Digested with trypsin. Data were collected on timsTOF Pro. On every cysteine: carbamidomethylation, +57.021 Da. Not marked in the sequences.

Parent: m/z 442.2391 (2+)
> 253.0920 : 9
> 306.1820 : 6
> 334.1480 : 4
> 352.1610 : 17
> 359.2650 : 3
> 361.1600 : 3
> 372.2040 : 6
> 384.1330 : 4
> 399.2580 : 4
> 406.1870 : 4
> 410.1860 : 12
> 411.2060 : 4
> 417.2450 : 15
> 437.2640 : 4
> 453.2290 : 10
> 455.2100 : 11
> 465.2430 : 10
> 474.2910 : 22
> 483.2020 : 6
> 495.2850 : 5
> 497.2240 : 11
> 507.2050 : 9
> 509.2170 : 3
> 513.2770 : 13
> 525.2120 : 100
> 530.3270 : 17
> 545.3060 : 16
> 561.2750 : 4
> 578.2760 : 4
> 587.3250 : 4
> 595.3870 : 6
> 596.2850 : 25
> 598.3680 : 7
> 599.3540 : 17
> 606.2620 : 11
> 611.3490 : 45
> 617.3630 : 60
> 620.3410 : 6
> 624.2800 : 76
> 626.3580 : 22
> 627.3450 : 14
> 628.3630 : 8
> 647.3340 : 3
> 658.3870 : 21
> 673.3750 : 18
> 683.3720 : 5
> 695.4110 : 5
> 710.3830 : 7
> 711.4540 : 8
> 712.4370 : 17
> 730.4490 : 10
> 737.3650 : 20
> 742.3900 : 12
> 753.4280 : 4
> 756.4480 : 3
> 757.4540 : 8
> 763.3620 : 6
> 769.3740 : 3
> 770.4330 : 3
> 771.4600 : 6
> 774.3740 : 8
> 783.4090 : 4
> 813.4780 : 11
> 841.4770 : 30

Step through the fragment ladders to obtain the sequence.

With m/z 442.2391 and charge 2+, the precursor has a neutral mass of 882.464 Da.

Stepping through the y ions from the C-terminus, beginning from water plus a proton (19.018):
y 359.2650: +340.2472 = residues left unassigned
y 474.2910: +115.0260 = D
y 611.3490: +137.0580 = H
y 742.3900: +131.0410 = M
From the final y ion to the whole peptide (MH+): 141.08 = L/I with the terminal +27.99

b series from the N-terminal end, starting value H+ (1.007):
b 410.1860: +409.1787 = residues left unassigned
b 525.2120: +115.0260 = D
b 624.2800: +99.0680 = V
b 737.3650: +113.0850 = L/I
The last b ion falls 128.10 short of MH+ minus water, which corresponds to K

The peptide that matches is [+27.9949]-IMHDVIK, with a calculated mass of 882.463 Da. The steps do not tell L from I, so the letters chosen there are not shown by the ladders.

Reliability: 0.85
Labelled peaks: 359.2650 = y3; 474.2910 = y4; 611.3490 = y5; 306.1820 = y5++; 742.3900 = y6; 410.1860 = b3; 525.2120 = b4; 624.2800 = b5; 737.3650 = b6; 507.2050 = b4-H2O; 596.2850 = a5; 352.1610 = internal HDV; 384.1330 = internal MHD; 465.2430 = internal HDVI; 483.2020 = internal MHDV